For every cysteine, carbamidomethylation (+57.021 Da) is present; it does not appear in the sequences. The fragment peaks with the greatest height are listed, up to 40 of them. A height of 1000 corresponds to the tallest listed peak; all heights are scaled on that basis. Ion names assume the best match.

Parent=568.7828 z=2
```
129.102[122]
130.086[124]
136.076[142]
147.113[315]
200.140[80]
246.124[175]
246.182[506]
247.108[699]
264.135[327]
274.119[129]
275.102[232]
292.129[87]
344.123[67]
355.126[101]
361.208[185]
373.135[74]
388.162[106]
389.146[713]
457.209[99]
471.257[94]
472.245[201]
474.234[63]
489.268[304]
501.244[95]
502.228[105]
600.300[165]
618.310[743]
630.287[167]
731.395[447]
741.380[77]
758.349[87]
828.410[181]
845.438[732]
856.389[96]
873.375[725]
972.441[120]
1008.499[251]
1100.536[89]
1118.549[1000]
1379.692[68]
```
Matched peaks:
147.113: y1
246.182: y2
361.208: y3
489.268: y4
618.310: y5
731.395: y6
845.438: y7
1008.499: y8
292.129: b2
129.102: y1-H2O
130.086: y1-NH3
471.257: y4-H2O
472.245: y4-NH3
600.300: y5-H2O
828.410: y7-NH3
274.119: b2-H2O
275.102: b2-NH3
388.162: b3-H2O
389.146: b3-NH3
501.244: b4-H2O
502.228: b4-NH3
630.287: b5-H2O
758.349: b6-H2O
873.375: b7-H2O
972.441: b8-H2O
264.135: a2
355.126: int EQD-H2O
373.135: int EQD
136.076: Y immonium
Putative IDs:
1) QYNLEQDVK, 99%
Formula: C49H77N13O18
Calculated mass: 1135.5510 Da
Explained intensity: 75%
Source protein: Protein misato (LOC113502532, A0A7E5WIH3)
Protein positions: 122-130
Measured neutral mass: 1135.551 Da
Order not fixed by the main ion series: none

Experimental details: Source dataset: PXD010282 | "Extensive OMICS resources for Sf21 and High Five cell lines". The study's record names Spodoptera frugiperda and Trichoplusia ni. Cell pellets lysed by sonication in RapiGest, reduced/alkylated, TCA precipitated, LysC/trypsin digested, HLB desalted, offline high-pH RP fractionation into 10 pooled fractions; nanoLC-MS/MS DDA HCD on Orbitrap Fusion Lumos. Digestion of the proteins employed trypsin. Fragment peaks have been charge-reduced to 1+ wherever their charge could be determined.